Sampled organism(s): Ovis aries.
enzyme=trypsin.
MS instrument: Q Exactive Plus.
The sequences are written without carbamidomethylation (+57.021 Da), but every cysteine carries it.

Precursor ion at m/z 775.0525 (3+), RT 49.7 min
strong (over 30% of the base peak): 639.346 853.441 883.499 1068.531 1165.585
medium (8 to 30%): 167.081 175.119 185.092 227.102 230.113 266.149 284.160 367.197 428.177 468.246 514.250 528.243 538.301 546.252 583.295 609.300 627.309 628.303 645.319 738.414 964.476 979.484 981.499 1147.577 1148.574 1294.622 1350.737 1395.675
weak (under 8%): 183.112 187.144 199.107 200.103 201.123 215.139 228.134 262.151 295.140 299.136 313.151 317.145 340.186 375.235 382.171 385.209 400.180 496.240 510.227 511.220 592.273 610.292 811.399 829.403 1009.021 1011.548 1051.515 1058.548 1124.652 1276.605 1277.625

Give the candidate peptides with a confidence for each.
  TGASTQVPSVTEPSQDVTYLSR - 0.99

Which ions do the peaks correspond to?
{"y1": 175.119, "y2": 262.151, "y3": 375.235, "y4": 538.301, "y5": 639.346, "y6": 738.414, "y7": 853.441, "y8": 981.499, "y9": 1068.531, "y10": 1165.585, "y10 2+": 583.295, "y11": 1294.622, "y12": 1395.675, "b3": 230.113, "b4": 317.145, "b6": 546.252, "b7": 645.319, "b9": 829.403, "y8-NH3": 964.476, "y10-H2O": 1147.577, "y11-H2O": 1276.605, "b4-H2O": 299.136, "b5-H2O": 400.180, "b6-H2O": 528.243, "b7-H2O": 627.309, "b9-H2O": 811.399, "internal PS-H2O": 167.081, "internal VT-H2O": 183.112, "internal PS": 185.092, "internal EP-CO": 199.107, "internal VT": 201.123, "internal EP": 227.102, "internal QV": 228.134, "internal VPS-H2O": 266.149, "internal VPS": 284.160, "internal PSQ-H2O": 295.140, "internal PSQ": 313.151, "internal PSVT": 385.209, "internal PSQD": 428.177, "internal PSVTE": 514.250, "y10-H2O isotope": 1148.574}

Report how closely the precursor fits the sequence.
The calculated m/z comes out at 775.0519, for an error of +0.7 ppm.